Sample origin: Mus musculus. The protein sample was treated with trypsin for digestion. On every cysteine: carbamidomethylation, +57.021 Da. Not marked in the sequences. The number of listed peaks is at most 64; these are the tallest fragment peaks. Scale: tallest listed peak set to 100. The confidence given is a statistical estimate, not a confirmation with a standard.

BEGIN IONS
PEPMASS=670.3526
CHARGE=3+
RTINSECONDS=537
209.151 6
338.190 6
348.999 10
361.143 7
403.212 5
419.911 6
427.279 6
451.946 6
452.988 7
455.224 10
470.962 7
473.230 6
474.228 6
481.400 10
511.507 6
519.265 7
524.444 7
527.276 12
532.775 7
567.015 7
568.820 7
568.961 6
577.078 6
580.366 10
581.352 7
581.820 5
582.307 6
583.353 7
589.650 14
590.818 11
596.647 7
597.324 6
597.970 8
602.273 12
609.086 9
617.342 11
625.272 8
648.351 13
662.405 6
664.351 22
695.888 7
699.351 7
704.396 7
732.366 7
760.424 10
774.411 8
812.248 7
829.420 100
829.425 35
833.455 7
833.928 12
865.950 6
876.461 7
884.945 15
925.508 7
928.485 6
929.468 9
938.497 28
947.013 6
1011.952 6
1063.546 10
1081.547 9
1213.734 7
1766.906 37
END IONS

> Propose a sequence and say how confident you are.
EITEELKTHVPDTINNR
How sure: confident

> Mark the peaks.
403.212 y3
455.224 b4-18
473.230 b4
532.775 b9-17(2+)
581.820 b10-18(2+)
582.307 b10-17(2+)
590.818 b10(2+)
602.273 b5
617.342 y5
664.351 p-18(3+)
695.888 y12-17(2+)
704.396 y12(2+)
732.366 y6
829.420 y7
928.485 y8
1063.546 b9-18
1081.547 b9
1766.906 y15

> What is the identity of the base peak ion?
m/z 829.420, ion y7, the last 7 residues (PDTINNR), charge 1+.

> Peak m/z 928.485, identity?
Identity of m/z 928.485: y8 - the last 8 residues (VPDTINNR), charge 1+.